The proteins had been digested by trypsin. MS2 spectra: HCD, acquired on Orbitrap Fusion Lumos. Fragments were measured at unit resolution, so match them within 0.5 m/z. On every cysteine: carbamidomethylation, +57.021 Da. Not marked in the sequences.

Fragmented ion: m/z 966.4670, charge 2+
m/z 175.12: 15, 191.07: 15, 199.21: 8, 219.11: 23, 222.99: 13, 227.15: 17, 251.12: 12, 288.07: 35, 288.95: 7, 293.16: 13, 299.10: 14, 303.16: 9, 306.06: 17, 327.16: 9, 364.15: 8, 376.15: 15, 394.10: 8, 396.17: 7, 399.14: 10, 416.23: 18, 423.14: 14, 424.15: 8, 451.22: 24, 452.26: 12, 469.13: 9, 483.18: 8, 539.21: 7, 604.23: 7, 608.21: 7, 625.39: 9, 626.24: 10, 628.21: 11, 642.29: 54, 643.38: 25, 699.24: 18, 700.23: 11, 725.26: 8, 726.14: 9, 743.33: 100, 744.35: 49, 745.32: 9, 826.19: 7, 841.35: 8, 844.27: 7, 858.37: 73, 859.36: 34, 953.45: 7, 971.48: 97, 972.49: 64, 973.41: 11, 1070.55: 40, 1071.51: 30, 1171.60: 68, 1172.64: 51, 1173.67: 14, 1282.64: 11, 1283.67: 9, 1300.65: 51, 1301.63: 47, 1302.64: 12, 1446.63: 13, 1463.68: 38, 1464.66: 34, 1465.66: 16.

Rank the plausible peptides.
* SMSYYETVLDTPEIQR: 0.90

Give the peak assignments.
175.12 y1; 191.07 a2; 219.11 b2; 288.07 b3-H2O; 303.16 y2; 306.06 b3; 399.14 y3-NH3; 416.23 y3; 451.22 b4-H2O; 469.13 b4; 604.23 a5; 625.39 y5-NH3; 642.29 y5; 643.38 y5 iso1; 725.26 y6-H2O; 743.33 y6; 744.35 y6 iso1; 841.35 y7-NH3; 844.27 b7-H2O; 858.37 y7; 859.36 y7 iso1; 953.45 y8-H2O; 971.48 y8; 972.49 y8 iso1; 1070.55 y9; 1071.51 y9 iso1; 1171.60 y10; 1172.64 y10 iso1; 1282.64 y11-H2O; 1283.67 y11-H2O iso1; 1300.65 y11; 1301.63 y11 iso1; 1446.63 y12-NH3; 1463.68 y12; 1464.66 y12 iso1